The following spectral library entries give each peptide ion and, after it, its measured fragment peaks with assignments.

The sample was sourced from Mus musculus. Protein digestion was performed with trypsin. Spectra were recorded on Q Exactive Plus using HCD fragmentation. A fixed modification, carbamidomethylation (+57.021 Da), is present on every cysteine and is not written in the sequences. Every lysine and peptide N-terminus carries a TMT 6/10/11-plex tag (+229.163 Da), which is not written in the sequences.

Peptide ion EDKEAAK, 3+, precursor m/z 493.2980
661.382 = 1.000, 230.170 = 0.923 cleaved tag, 660.881 = 0.869, 475.323 = 0.422
660.380 = 0.402, 376.275 = 0.335 y1, 262.207 = 0.300, 502.827 = 0.272 y5²⁺
474.239 = 0.231 b2, 175.119 = 0.181, 248.180 = 0.177, 1163.627 = 0.175
624.861 = 0.165, 480.774 = 0.152 b4²⁺, 466.775 = 0.146, 518.349 = 0.142 y3
232.185 = 0.139, 348.135 = 0.134, 188.159 = 0.124, 447.311 = 0.114 y2
652.370 = 0.108, 288.203 = 0.100, 359.212 = 0.098 b1, 1165.629 = 0.097
516.290 = 0.095 b5²⁺, 560.342 = 0.092 y6²⁺, 176.159 = 0.091, 416.230 = 0.090
647.393 = 0.090 y4, 1167.642 = 0.086, 570.380 = 0.081, 472.271 = 0.080
158.136 = 0.078, 551.810 = 0.074 b6²⁺, 331.217 = 0.073 a1, 316.225 = 0.071
167.081 = 0.070, 560.814 = 0.069, 317.129 = 0.065, 698.365 = 0.065
713.380 = 0.063, 175.156 = 0.059, 487.306 = 0.059, 102.055 = 0.057 E immonium
828.433 = 0.056, 830.442 = 0.055, 173.149 = 0.055, 386.213 = 0.053
1161.625 = 0.052, 651.868 = 0.051, 569.324 = 0.050, 874.447 = 0.050
848.521 = 0.045, 616.354 = 0.031, 316.126 = 0.031, 136.075 = 0.030
186.153 = 0.030, 245.181 = 0.029, 156.122 = 0.028, 110.071 = 0.028
263.190 = 0.027, 804.415 = 0.027, 490.317 = 0.027, 358.228 = 0.027
How sure: 0.99

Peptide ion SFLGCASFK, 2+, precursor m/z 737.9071
230.169 = 1.000 cleaved tag, 317.201 = 0.362 b1, 464.269 = 0.323 b2, 376.274 = 0.280 y1
1317.681 = 0.244, 898.460 = 0.239 y6, 577.353 = 0.183 b3, 120.081 = 0.174 F immonium
248.180 = 0.174, 436.274 = 0.161 a2, 610.374 = 0.155 y3, 523.343 = 0.144 y2
681.411 = 0.138 y4, 289.206 = 0.125 a1, 794.402 = 0.121 b5, 634.373 = 0.115 b4
188.159 = 0.109, 766.407 = 0.100 a5, 136.075 = 0.097, 865.438 = 0.089 b6
549.357 = 0.087 a3, 176.159 = 0.083, 1011.544 = 0.083 y7, 1316.687 = 0.083
1158.616 = 0.079 y8, 717.068 = 0.078, 952.469 = 0.077 b7, 175.118 = 0.076
107.967 = 0.071, 110.071 = 0.061, 173.149 = 0.059, 728.900 = 0.059 precursor-H2O²⁺
841.441 = 0.057 y5, 1245.641 = 0.056, 159.091 = 0.051, 175.156 = 0.050
585.322 = 0.046, 446.259 = 0.040 b2-H2O, 186.152 = 0.039, 837.444 = 0.039 a6
717.401 = 0.038, 299.191 = 0.037, 1117.548 = 0.037, 692.403 = 0.035
924.475 = 0.033 a7, 287.190 = 0.031, 1099.537 = 0.030 b8, 703.394 = 0.029
229.166 = 0.028, 559.343 = 0.027 b3-H2O, 1300.664 = 0.027, 133.043 = 0.026 C(cam) immonium
158.092 = 0.025, 261.159 = 0.025 int. FL, 934.459 = 0.025 b7-H2O, 141.102 = 0.025
722.901 = 0.024, 343.252 = 0.024, 233.164 = 0.023 int. FL-CO, 301.242 = 0.022
522.331 = 0.015, 418.265 = 0.014, 330.270 = 0.014, 164.920 = 0.014
How sure: 0.99

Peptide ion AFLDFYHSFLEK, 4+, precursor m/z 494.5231
110.071 = 1.000 H immonium, 376.274 = 0.815 y1, 448.274 = 0.622 b2, 505.317 = 0.530 y2
230.169 = 0.514 cleaved tag, 120.081 = 0.485 F immonium, 676.384 = 0.409 b4, 301.206 = 0.380 b1
596.801 = 0.363 b8-H2O²⁺, 248.180 = 0.300, 136.075 = 0.255 Y immonium, 986.514 = 0.236 b6
823.451 = 0.199 b5, 487.306 = 0.184 y2-H2O, 420.279 = 0.173 a2, 225.097 = 0.172 int. HS
852.499 = 0.167 y5, 561.359 = 0.140 b3, 102.055 = 0.125 E immonium, 605.806 = 0.118 b8²⁺
301.129 = 0.112 int. YH, 618.400 = 0.111 y3, 765.467 = 0.108 y4, 207.087 = 0.106 int. HS-H2O
562.291 = 0.106 b7²⁺, 266.172 = 0.100, 273.211 = 0.100 a1, 179.092 = 0.087
235.107 = 0.083 int. SF, 159.091 = 0.077, 244.157 = 0.073 y2-H2O²⁺, 486.278 = 0.059 y6-H2O²⁺
263.138 = 0.053, 273.133 = 0.052 int. YH-CO, 324.144 = 0.052, 587.795 = 0.051
578.355 = 0.050, 448.197 = 0.046 int. FYH, 339.012 = 0.045, 958.518 = 0.044 a6
435.235 = 0.043, 398.897 = 0.041, 171.011 = 0.040, 834.486 = 0.038 y5-H2O
517.218 = 0.037, 795.455 = 0.036 a5, 370.150 = 0.035, 670.836 = 0.035 b9-H2O²⁺ isotope
372.166 = 0.035 int. HSF, 968.500 = 0.034 b6-H2O, 166.061 = 0.034, 591.809 = 0.033
582.805 = 0.032, 336.145 = 0.032, 284.102 = 0.031, 229.166 = 0.030
164.920 = 0.030, 323.018 = 0.030, 688.405 = 0.030, 326.160 = 0.030
670.334 = 0.030 b9-H2O²⁺, 157.125 = 0.029, 123.080 = 0.029, 176.159 = 0.029
How sure: 0.99

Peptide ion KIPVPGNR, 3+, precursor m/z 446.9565
294.216 = 1.000 b1²⁺, 336.760 = 0.969, 230.169 = 0.924 cleaved tag, 280.219 = 0.832
350.757 = 0.801 b2²⁺, 109.076 = 0.786, 443.234 = 0.697 y4, 434.820 = 0.693
313.280 = 0.691, 429.329 = 0.654, 639.354 = 0.616 y6, 448.818 = 0.612 b4²⁺
592.373 = 0.531, 175.118 = 0.459 y1, 591.869 = 0.428, 591.369 = 0.396
248.179 = 0.372, 426.207 = 0.316 y4-NH3, 176.159 = 0.266, 590.869 = 0.235
200.130 = 0.204, 169.133 = 0.180, 376.995 = 0.141, 229.185 = 0.135
269.123 = 0.134 int. PGN, 587.425 = 0.128 b1, 399.284 = 0.126 b3²⁺, 247.195 = 0.117
441.282 = 0.116 precursor-NH3³⁺, 383.201 = 0.114, 409.180 = 0.105, 155.081 = 0.105
525.855 = 0.104 b6²⁺, 542.302 = 0.104 y5, 188.159 = 0.103, 321.001 = 0.103
229.137 = 0.095, 336.259 = 0.095, 752.435 = 0.093 y7, 272.134 = 0.090 y2-NH3
158.092 = 0.089 y1-NH3, 580.460 = 0.089, 286.149 = 0.088, 339.012 = 0.087
385.286 = 0.085, 1028.620 = 0.083, 361.026 = 0.082, 377.288 = 0.082
700.506 = 0.080 b2, 896.623 = 0.080 b4, 279.718 = 0.080, 433.306 = 0.078
287.133 = 0.078, 175.155 = 0.074, 112.087 = 0.074 R-NH3 immonium, 209.208 = 0.070
100.097 = 0.070, 1024.599 = 0.047, 622.328 = 0.047 y6-NH3, 413.075 = 0.046
311.145 = 0.045, 429.302 = 0.044, 201.141 = 0.043, 366.175 = 0.043
How sure: 0.99

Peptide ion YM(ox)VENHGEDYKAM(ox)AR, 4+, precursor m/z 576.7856
110.071 = 1.000 H immonium, 230.170 = 0.840 cleaved tag, 611.323 = 0.650 y9-CH4SO²⁺, 523.318 = 0.423
376.275 = 0.324, 175.119 = 0.318 y1, 136.075 = 0.307 Y immonium, 429.729 = 0.295
460.779 = 0.257, 393.233 = 0.255 b1, 365.238 = 0.254 a1, 643.322 = 0.226 y9²⁺
540.529 = 0.222, 818.422 = 0.215 b5-CH4SO, 561.034 = 0.209 precursor-CH4SO⁴⁺ isotope, 263.191 = 0.199
560.783 = 0.197 precursor-CH4SO⁴⁺, 556.528 = 0.182, 704.382 = 0.164 b4-CH4SO, 540.267 = 0.163 b2
540.778 = 0.161, 102.055 = 0.144 E immonium, 455.734 = 0.144, 545.285 = 0.141
248.180 = 0.139, 518.292 = 0.138 y7-CH4SO²⁺, 556.779 = 0.135, 476.270 = 0.133 b2-CH4SO
453.570 = 0.125, 474.903 = 0.123 y10³⁺, 544.783 = 0.115, 158.092 = 0.111 y1-NH3
882.419 = 0.103 b5, 505.318 = 0.100, 623.339 = 0.100, 480.568 = 0.095
548.269 = 0.091, 582.813 = 0.090, 545.034 = 0.089, 469.760 = 0.088
679.849 = 0.086, 176.159 = 0.085, 571.988 = 0.081, 474.232 = 0.081
480.236 = 0.078, 245.180 = 0.073, 507.318 = 0.073, 249.159 = 0.072
246.155 = 0.072 y2, 478.245 = 0.070, 550.296 = 0.069 y7²⁺, 736.872 = 0.067
273.176 = 0.066, 768.374 = 0.064 b4, 454.240 = 0.064, 252.109 = 0.061
274.176 = 0.061, 101.071 = 0.061, 487.308 = 0.060, 639.332 = 0.059 b3
270.638 = 0.058, 632.305 = 0.057, 175.156 = 0.057, 289.096 = 0.056
How sure: 0.90